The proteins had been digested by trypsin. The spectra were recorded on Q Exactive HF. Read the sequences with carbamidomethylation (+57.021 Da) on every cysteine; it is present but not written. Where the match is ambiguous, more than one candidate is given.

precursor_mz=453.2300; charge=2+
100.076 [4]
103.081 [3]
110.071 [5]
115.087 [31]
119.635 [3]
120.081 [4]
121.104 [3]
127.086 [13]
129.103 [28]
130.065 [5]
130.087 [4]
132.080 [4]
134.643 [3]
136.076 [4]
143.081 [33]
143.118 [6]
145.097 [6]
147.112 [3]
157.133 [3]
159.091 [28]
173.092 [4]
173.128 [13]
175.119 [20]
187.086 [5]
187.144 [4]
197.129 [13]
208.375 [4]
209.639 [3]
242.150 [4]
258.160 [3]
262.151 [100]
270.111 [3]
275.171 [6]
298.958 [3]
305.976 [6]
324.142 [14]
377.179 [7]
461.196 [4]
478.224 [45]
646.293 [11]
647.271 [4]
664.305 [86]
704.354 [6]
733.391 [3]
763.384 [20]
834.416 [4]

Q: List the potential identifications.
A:
1) AAVWTDSR	probable

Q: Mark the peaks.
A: y1 (175.119), y2 (262.151), y3 (377.179), y4 (478.224), y5 (664.305), y7 (834.416), b2 (143.081), b3 (242.150), y4-NH3 (461.196), y5-H2O (646.293), y5-NH3++ (324.142), a2 (115.087), immonium W (159.091)